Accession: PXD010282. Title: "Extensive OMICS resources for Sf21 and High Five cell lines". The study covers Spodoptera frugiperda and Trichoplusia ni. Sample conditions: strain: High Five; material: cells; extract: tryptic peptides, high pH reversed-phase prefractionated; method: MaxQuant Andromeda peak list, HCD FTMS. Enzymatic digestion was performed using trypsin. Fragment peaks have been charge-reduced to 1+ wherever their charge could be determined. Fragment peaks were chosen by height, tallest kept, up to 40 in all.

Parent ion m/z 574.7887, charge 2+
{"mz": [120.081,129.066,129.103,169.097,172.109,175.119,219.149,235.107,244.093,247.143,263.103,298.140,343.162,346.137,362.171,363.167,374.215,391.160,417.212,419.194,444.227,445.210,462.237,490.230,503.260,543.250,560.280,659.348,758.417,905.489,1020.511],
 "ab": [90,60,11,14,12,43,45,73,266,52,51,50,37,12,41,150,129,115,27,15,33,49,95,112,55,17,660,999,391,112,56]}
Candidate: GADFVVGEGAAR, 99%
Elemental formula: C49H77N15O17
Monoisotopic mass: 1147.5622 Da
Precursor mass error: +0.6 ppm
Bonds covered: 8 of 11
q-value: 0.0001
Protein: Rho guanine nucleotide exchange factor 10 (LOC113498649, A0A7E5W1P5)
Location: 1137-1148
Precursor neutral mass: 1147.563 Da
Fragment annotation:
| m/z | ion |
|---|---|
| 659.348 | y7 |
| 560.280 | y6 |
| 758.417 | y8 |
| 244.093 | b3 |
| 363.167 | a4 |
| 374.215 | y4 |
| 391.160 | b4 |
| 490.230 | b5 |
| 905.489 | y9 |
| 462.237 | a5 |
| 120.081 | imm. F |
| 235.107 | internal DF-CO |
| 129.066 | b2 |
| 1020.511 | y10 |
| 503.260 | y5 |
| 247.143 | internal FV |
| 263.103 | internal DF |
| 219.149 | internal FV-CO |
| 175.119 | y1 |
| 362.171 | internal DFV |
| 343.162 | internal VGEG |
| 543.250 | y6-NH3 |